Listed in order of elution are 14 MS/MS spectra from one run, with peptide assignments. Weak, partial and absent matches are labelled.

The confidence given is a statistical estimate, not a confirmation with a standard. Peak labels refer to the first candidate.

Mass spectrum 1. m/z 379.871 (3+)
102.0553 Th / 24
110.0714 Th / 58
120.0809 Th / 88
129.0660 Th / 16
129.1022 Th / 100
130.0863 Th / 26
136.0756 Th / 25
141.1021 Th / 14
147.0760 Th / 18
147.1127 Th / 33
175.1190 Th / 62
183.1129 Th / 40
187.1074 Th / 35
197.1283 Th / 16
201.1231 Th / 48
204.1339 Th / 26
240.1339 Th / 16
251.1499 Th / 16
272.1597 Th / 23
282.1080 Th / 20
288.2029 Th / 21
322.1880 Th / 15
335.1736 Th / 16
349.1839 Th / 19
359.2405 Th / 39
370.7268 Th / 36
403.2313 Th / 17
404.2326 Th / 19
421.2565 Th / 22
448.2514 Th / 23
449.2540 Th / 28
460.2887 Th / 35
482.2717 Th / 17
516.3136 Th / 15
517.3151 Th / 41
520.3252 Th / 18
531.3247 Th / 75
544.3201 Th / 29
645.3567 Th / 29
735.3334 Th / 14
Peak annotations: immonium F = 120.0809 | a2 = 147.0760 | y1 = 175.1190 | y2 = 322.1880 | y3-NH3 = 404.2326 | y3 = 421.2565 | y8²⁺ = 482.2717 | y4 = 520.3252
Suggested sequence: SSGSNK[Carbamidomethyl]VVFR
Conf.: 65%

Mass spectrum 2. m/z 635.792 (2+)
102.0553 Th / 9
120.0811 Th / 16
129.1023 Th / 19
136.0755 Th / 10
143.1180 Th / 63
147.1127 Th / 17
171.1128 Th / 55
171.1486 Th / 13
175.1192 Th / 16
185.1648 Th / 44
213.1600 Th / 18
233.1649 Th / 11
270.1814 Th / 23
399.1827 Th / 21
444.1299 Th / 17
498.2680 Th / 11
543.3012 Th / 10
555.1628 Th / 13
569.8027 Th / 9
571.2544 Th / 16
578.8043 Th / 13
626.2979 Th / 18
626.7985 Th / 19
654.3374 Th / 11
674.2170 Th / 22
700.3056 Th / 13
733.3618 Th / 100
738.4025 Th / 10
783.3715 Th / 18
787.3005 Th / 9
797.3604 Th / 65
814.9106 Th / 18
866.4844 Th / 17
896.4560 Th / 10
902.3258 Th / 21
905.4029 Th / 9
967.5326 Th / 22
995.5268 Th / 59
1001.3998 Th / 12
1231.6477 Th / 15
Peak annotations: immonium E = 102.0553 | a2 = 143.1180 | b2 = 171.1128 | b3 = 270.1814 | y3 = 444.1299 | y4-H2O = 555.1628 | y5 = 674.2170 | y6 = 787.3005 | y7 = 902.3258 | y8 = 1001.3998
Suggested sequence: AVVVDITEHC[Trioxidation]H
Conf.: 85%
Modified residues: trioxidation on C10
Explained intensity: 27%
From protein: High affinity copper uptake protein 1 (Slc31a1, Q8K211)
Species: Mus musculus
Order taken from the database: A1-V2, T7-E8, H9-H11

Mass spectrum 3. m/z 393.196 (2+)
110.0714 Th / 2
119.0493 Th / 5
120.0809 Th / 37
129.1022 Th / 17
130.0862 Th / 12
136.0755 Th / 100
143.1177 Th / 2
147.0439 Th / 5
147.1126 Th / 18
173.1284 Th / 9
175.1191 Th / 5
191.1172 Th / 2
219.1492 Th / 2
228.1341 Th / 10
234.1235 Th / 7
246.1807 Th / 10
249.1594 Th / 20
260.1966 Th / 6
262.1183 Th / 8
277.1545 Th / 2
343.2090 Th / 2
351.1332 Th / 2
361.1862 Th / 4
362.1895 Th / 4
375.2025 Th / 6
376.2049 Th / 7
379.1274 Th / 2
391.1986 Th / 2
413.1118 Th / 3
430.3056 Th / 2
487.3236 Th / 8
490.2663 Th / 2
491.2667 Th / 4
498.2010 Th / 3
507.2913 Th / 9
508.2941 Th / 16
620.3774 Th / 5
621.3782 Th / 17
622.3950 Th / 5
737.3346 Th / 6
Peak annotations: immonium F = 120.0809 | y1-H2O = 129.1022 | y1-NH3 = 130.0862 | y1 = 147.1126 | int GGL = 228.1341 | y2 = 260.1966 | int C[Trioxidation]GGL = 379.1274 | b4 = 413.1118 | y4 = 430.3056 | y5 = 487.3236
Suggested sequence: FC[Trioxidation]GGLIK
Conf.: 85%
Modified residues: trioxidation on C2
Explained intensity: 30%
From protein: Electrogenic sodium bicarbonate cotransporter 1 (Slc4a4, O88343)
Species: Mus musculus
Order taken from the database: F1-C2

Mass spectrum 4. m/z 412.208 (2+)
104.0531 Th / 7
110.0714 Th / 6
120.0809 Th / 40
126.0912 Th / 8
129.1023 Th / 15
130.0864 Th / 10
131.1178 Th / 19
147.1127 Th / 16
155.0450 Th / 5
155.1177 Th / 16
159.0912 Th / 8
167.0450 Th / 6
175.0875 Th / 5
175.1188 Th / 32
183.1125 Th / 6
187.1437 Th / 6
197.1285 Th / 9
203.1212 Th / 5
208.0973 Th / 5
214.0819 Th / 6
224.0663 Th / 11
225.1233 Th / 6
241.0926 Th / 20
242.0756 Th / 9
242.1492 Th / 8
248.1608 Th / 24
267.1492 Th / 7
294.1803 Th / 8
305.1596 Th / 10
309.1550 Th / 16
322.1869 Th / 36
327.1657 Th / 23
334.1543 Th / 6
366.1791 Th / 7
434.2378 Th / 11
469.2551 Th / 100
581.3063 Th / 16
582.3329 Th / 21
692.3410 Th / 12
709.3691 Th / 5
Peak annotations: immonium F = 120.0809 | b2 = 155.0450 | y1 = 175.1188 | a3 = 214.0819 | b3-H2O = 224.0663 | b3 = 242.0756 | y2-NH3 = 305.1596 | y2 = 322.1869 | y3 = 469.2551 | y4 = 582.3329
Suggested sequence: GN[Ammonia-loss]SLFFR
Conf.: 70%

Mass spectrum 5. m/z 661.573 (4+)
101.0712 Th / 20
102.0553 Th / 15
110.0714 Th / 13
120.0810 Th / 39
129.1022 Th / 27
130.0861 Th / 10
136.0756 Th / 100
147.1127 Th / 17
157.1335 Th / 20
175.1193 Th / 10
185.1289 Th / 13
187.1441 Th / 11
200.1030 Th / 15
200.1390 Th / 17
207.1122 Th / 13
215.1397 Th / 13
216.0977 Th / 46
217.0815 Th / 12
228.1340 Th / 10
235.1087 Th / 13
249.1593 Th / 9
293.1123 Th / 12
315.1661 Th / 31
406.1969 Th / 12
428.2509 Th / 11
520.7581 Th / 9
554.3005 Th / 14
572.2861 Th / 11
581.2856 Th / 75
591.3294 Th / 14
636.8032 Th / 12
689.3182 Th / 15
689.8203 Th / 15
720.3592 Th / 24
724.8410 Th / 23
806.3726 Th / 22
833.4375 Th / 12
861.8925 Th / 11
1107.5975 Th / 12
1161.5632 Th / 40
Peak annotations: immonium Q = 101.0712 | immonium E = 102.0553 | immonium H = 110.0714 | y1-H2O = 129.1022 | y1-NH3 = 130.0861 | immonium Y = 136.0756 | y1 = 147.1127 | int LA-CO = 157.1335 | int LA = 185.1289 | int AQ = 200.1030 | int YA-CO = 207.1122 | b2 = 216.0977 | int SE = 217.0815 | int YA = 235.1087 | int YE = 293.1123 | b3 = 315.1661 | int LYE = 406.1969 | b4 = 428.2509 | y9-H2O²⁺ = 572.2861 | y9²⁺ = 581.2856 | y4 = 591.3294 | y10-H2O²⁺ = 636.8032 | y11²⁺ = 689.3182 | y11²⁺ 13C = 689.8203 | b6 = 720.3592 | y12²⁺ = 724.8410 | y13²⁺ = 806.3726 | b7 = 833.4375 | y14-NH3²⁺ = 861.8925 | y9 = 1161.5632
Suggested sequence: TNVLYELAQYASEPSEQEH[Carbamidomethyl]LHK
Conf.: 35%
Runners-up: TNVLYELAQYASEPSEQEHLH[Carbamidomethyl]K 35%
The peaks do not settle the modification site.

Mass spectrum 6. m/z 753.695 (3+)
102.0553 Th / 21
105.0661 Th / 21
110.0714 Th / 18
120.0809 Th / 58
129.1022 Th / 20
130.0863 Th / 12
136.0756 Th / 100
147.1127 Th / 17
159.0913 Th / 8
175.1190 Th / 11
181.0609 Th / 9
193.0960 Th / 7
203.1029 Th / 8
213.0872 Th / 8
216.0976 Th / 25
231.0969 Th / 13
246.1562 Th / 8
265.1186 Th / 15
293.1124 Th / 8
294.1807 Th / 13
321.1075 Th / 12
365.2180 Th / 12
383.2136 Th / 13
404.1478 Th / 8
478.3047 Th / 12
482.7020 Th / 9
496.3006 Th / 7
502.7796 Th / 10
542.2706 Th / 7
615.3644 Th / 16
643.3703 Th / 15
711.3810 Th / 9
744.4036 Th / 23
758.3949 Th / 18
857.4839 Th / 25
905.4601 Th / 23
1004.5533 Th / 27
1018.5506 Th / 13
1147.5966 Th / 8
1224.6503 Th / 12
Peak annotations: immonium E = 102.0553 | immonium H = 110.0714 | immonium F = 120.0809 | y1-H2O = 129.1022 | y1-NH3 = 130.0863 | immonium Y = 136.0756 | y1 = 147.1127 | int ET-CO = 203.1029 | int ET-H2O = 213.0872 | int ET = 231.0969 | a2 = 293.1124 | y2 = 294.1807 | b2 = 321.1075 | y3 = 365.2180 | b3-H2O = 404.1478 | y4 = 478.3047 | b8²⁺ = 482.7020 | y8²⁺ = 502.7796 | y5 = 615.3644 | y6 = 744.4036 | y7 = 857.4839 | y8 = 1004.5533 | y10 = 1224.6503
Suggested sequence: [Formyl]-YETEKNNGAGYFLEHLAFK
Conf.: 85%
Modified residues: formylation on the N-terminus
Explained intensity: 68%
From protein: Cytochrome b-c1 complex subunit 1, mitochondrial (Uqcrc1, Q9CZ13)
Species: Mus musculus
Order taken from the database: Y1-E2, T3-G8, G10-Y11

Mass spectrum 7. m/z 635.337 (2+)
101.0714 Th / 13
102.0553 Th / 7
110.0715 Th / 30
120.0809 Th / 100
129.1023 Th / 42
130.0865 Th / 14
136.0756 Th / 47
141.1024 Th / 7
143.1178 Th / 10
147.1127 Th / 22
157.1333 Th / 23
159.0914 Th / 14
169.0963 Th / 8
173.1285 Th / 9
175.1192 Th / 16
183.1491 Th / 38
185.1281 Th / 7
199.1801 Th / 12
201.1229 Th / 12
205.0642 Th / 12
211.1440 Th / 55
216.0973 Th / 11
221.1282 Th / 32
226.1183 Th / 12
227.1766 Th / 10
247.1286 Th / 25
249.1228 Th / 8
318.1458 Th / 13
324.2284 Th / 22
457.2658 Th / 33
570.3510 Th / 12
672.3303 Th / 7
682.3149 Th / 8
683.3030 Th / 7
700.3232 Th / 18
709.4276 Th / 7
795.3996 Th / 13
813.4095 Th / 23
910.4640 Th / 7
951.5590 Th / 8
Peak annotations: immonium Q = 101.0714 | immonium E = 102.0553 | b2 = 216.0973 | y2 = 247.1286 | int ILP = 324.2284 | y4 = 457.2658 | y5 = 570.3510 | a7 = 672.3303 | b7-H2O = 682.3149 | b7-NH3 = 683.3030 | b7 = 700.3232 | b8-H2O = 795.3996 | b8 = 813.4095 | b9 = 910.4640
Suggested sequence: SQQEGGILPLLD
Conf.: 90%
Modified residues: none
Explained intensity: 27%
From protein: UDP-glucuronosyltransferase 1A7 (Ugt1a7, Q6ZQM8)
Species: Mus musculus
Order taken from the database: S1-Q2, Q3-I7, L11-D12

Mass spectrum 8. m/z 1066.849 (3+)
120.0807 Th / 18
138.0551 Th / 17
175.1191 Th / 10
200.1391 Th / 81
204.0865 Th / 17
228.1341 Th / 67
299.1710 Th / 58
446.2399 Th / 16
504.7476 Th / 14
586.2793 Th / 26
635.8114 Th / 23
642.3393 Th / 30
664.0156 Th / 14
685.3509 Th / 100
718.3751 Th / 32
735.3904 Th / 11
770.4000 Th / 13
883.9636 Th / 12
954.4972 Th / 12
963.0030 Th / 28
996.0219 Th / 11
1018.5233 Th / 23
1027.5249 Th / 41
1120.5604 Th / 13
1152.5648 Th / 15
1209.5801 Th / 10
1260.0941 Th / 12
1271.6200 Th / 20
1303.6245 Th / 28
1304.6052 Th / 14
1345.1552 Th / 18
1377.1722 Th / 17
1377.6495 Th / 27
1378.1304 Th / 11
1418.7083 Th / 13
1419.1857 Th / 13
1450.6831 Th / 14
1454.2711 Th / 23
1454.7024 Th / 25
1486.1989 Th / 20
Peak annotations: immonium F = 120.0807 | y1 = 175.1191 | a2 = 200.1391 | b2 = 228.1341 | b3 = 299.1710 | b4 = 446.2399 | y9²⁺ = 504.7476 | y10²⁺ = 586.2793 | y11²⁺ = 635.8114 | y12²⁺ = 685.3509 | y6-NH3 = 718.3751 | y6 = 735.3904 | y14²⁺ = 770.4000 | y16²⁺ = 883.9636 | y18-NH3²⁺ = 954.4972 | y18²⁺ = 963.0030 | y19-H2O²⁺ = 1018.5233 | y19²⁺ = 1027.5249 | y21-CH4SO²⁺ = 1120.5604 | y21²⁺ = 1152.5648 | y22²⁺ = 1209.5801 | y23²⁺ = 1260.0941 | y24-CH4SO²⁺ = 1271.6200 | y24²⁺ = 1303.6245 | y26²⁺ = 1450.6831 | y27²⁺ = 1486.1989
Suggested sequence: NIAFFSTNC[Trioxidation]VEGTARGIVVYTGDRTVM[Oxidation]GR
Conf.: 85%
Modified residues: trioxidation on C9 and oxidation on M27
Explained intensity: 74%
From protein: Sodium/potassium-transporting ATPase subunit alpha-1 (Atp1a1, Q8VDN2)
Species: Mus musculus
Order taken from the database: N1-I2, C9-V10, G12-T13, A14-R15, G16-I17, T21-D23, R24-G28

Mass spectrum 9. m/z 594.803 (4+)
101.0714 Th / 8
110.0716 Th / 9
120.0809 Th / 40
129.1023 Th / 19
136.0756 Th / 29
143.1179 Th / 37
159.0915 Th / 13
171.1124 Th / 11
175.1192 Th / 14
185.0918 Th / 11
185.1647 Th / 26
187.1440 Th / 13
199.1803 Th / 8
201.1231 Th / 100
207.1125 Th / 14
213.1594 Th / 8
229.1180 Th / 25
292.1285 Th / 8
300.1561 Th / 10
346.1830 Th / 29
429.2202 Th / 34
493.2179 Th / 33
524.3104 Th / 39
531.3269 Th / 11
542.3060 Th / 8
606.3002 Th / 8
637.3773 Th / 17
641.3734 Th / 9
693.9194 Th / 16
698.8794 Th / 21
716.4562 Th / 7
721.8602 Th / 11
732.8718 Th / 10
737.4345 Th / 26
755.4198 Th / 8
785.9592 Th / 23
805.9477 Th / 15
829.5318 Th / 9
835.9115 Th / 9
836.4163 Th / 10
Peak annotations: immonium Q = 101.0714 | immonium H = 110.0716 | immonium Y = 136.0756 | y1 = 175.1192 | a2 = 201.1231 | b2 = 229.1180 | b3 = 300.1561 | y4 = 346.1830 | y5-CH4SO = 429.2202 | y5 = 493.2179 | y6-CH4SO = 542.3060 | y6 = 606.3002 | y7-CH4SO = 641.3734 | b12²⁺ = 721.8602 | b14²⁺ = 835.9115 | y15²⁺ = 836.4163
Suggested sequence: DIAYQLMHNIKDIDVIM[Oxidation]GGGR via the M+1 peak
Conf.: 90%
Modified residues: oxidation on M17
Explained intensity: 46%
Order taken from the database: D1-I2, Y4-L6, M7-D12, I13-D14

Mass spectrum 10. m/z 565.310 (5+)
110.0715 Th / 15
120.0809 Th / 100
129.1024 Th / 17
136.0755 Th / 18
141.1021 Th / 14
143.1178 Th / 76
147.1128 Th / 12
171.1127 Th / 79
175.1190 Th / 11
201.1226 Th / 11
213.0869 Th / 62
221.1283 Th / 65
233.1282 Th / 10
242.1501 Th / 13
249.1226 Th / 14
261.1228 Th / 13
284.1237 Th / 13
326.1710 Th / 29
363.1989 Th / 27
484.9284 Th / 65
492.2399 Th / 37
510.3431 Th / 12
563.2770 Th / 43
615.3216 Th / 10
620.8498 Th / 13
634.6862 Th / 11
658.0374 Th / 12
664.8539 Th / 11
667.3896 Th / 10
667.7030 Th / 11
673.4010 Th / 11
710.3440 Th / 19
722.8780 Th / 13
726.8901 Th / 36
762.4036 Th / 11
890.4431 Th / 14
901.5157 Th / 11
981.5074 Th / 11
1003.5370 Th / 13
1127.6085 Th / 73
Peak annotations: immonium H = 110.0715 | immonium F = 120.0809 | immonium Y = 136.0755 | y1 = 175.1190 | y3 = 363.1989 | y4 = 492.2399 | y5 = 563.2770 | b10²⁺ = 615.3216 | b11²⁺ = 664.8539 | y6 = 710.3440
Suggested sequence: KLLTPGFH[Carbamidomethyl]YDVLKPYVAIFAESTR
Conf.: 25%
Runners-up: KLLTPGFHYD[Carbamidomethyl]VLKPYVAIFAESTR 5%
The peaks do not settle the modification site.

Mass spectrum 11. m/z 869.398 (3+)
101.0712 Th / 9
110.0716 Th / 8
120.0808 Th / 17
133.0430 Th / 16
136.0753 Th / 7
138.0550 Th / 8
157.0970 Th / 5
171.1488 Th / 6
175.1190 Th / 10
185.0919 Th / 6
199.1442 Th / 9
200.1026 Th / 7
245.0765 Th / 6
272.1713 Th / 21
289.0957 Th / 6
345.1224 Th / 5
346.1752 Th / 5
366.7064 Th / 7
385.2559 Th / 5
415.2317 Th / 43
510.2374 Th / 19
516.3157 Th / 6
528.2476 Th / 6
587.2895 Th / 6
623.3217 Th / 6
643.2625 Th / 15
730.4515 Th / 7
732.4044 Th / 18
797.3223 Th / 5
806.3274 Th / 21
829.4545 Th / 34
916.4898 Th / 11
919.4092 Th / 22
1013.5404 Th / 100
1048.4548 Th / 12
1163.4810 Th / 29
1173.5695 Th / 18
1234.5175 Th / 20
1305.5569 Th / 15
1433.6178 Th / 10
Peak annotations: immonium Q = 101.0712 | immonium H = 110.0716 | immonium F = 120.0808 | immonium C(cam) = 133.0430 | immonium Y = 136.0753 | int PS-CO = 157.0970 | y1 = 175.1190 | int PS = 185.0919 | int AQ = 200.1026 | int ED = 245.0765 | y2 = 272.1713 | int QC[Carbamidomethyl] = 289.0957 | int C[Carbamidomethyl]PS = 345.1224 | b3 = 346.1752 | y6²⁺ = 366.7064 | y3 = 385.2559 | y7²⁺ = 415.2317 | y10²⁺ = 587.2895 | b5 = 643.2625 | y6 = 732.4044 | b13²⁺ = 797.3223 | b6 = 806.3274 | y7 = 829.4545 | y8 = 916.4898 | b7 = 919.4092 | y9 = 1013.5404 | b8 = 1048.4548 | b9 = 1163.4810 | y10 = 1173.5695 | b10 = 1234.5175 | b11 = 1305.5569 | b12 = 1433.6178
Suggested sequence: [Formyl]-GIFC[Carbamidomethyl]HYLEDAAQC[Carbamidomethyl]PSPPSYIPR
Conf.: 80%

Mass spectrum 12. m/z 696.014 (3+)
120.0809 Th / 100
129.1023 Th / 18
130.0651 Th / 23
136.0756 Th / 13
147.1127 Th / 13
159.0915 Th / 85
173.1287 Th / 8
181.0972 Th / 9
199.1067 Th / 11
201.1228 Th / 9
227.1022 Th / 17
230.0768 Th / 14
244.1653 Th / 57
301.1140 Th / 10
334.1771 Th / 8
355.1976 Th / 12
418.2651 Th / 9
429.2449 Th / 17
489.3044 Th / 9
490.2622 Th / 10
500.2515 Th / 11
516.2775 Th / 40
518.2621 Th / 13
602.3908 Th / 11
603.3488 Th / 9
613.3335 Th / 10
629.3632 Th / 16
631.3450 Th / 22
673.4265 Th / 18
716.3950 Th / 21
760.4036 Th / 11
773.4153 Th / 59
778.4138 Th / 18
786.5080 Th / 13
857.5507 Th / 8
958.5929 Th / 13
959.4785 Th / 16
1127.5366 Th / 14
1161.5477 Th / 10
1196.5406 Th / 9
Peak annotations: immonium F = 120.0809 | y1-H2O = 129.1023 | immonium Y = 136.0756 | y1 = 147.1127 | immonium W = 159.0915 | int TV-CO = 173.1287 | b2-H2O = 181.0972 | b2 = 199.1067 | int TV = 201.1228 | y2 = 244.1653 | int GYL = 334.1771 | b4 = 355.1976 | y4 = 429.2449 | a5 = 490.2622 | b5-H2O = 500.2515 | y5 = 516.2775 | b5 = 518.2621 | a6 = 603.3488 | b6-H2O = 613.3335 | y6 = 629.3632 | b6 = 631.3450 | y7 = 716.3950 | b7-H2O = 760.4036 | y8 = 773.4153 | b7 = 778.4138 | b10 = 1127.5366 | y11 = 1161.5477
Suggested sequence: PTVGYLFFSDWGSLSGQPK
Conf.: 99%
Modified residues: none
Explained intensity: 79%
From protein: Low-density lipoprotein receptor-related protein 2 (Lrp2, A2ARV4)
Species: Mus musculus
Order taken from the database: P1-T2, V3-G4, S9-D10, G16-Q17

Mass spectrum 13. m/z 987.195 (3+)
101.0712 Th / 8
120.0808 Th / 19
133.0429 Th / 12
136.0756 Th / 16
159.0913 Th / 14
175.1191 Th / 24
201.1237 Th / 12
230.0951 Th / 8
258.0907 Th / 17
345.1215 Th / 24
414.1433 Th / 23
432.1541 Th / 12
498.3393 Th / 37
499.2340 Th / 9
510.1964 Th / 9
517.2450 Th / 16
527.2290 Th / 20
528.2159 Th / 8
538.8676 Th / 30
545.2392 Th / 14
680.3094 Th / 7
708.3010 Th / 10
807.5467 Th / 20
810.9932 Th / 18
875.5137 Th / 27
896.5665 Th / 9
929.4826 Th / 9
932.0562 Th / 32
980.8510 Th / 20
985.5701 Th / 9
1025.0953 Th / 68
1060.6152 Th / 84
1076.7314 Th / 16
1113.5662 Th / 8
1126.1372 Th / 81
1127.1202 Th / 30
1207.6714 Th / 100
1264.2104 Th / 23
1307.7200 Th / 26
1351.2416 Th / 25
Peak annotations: immonium Q = 101.0712 | a1 = 133.0429 | immonium Y = 136.0756 | immonium W = 159.0913 | y1 = 175.1191 | int SL = 201.1237 | a2 = 230.0951 | b2 = 258.0907 | b3 = 345.1215 | b4-H2O = 414.1433 | b4 = 432.1541 | a5 = 517.2450 | b5-H2O = 527.2290 | y9²⁺ = 538.8676 | b5 = 545.2392 | a6 = 680.3094 | b6 = 708.3010 | y7 = 807.5467 | y14²⁺ = 810.9932 | y15²⁺ = 875.5137 | y16²⁺ = 932.0562 | parent-H2O³⁺ = 980.8510 | y17²⁺ = 1025.0953 | y18²⁺ = 1060.6152 | y9 = 1076.7314 | y19²⁺ = 1126.1372 | y20²⁺ = 1207.6714 | y21²⁺ = 1264.2104 | y22²⁺ = 1307.7200 | y23²⁺ = 1351.2416
Suggested sequence: C[Carbamidomethyl]PSSLYMAWLETLSQDLRPPVLLIR via the M+1 peak
Conf.: 50%
Runners-up: C[Carbamidomethyl]PSSLYMAWLETLSQDIRPPVLLIR via the M+1 peak 50%
I/L variants: identical fragment masses.

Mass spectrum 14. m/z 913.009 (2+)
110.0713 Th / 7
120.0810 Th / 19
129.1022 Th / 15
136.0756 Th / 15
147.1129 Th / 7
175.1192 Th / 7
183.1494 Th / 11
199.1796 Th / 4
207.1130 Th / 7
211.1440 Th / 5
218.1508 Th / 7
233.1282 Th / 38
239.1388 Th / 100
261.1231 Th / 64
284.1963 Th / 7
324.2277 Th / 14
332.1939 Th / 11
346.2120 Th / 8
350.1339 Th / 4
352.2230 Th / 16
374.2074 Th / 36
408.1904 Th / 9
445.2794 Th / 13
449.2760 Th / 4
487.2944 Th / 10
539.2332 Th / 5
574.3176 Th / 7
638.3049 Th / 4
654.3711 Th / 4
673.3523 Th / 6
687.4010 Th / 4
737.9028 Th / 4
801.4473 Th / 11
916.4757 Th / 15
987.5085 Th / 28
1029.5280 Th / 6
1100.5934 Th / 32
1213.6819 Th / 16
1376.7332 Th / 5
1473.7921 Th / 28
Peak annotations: y1-H2O = 129.1022 | immonium Y = 136.0756 | y1 = 147.1129 | a2 = 211.1440 | y2 = 218.1508 | int PY-CO = 233.1282 | b2 = 239.1388 | int PY = 261.1231 | a3 = 324.2277 | y3 = 332.1939 | b3 = 352.2230 | int IPY = 374.2074 | y4 = 445.2794 | b4 = 449.2760 | int IPYI = 487.2944 | y5 = 574.3176 | int PYILAD = 673.3523 | y6 = 687.4010 | y7 = 801.4473 | y8 = 916.4757 | y9 = 987.5085 | y10 = 1100.5934 | y11 = 1213.6819 | y12 = 1376.7332 | y13 = 1473.7921
Suggested sequence: [Formyl]-LPIPYILADNLELNAK
Conf.: 85%
Modified residues: formylation on the N-terminus
Explained intensity: 83%
From protein: Meprin A subunit alpha (Mep1a, P28825)
Species: Mus musculus
Order taken from the database: L1-P2

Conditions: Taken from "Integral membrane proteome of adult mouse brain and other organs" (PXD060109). In terms of species, the sample is from Mus musculus. Recorded for this sample: genotype: wild type; material: kidney; extract: integral membrane fraction (carbonate-extracted); time: adult. Proteolysis was carried out with trypsin.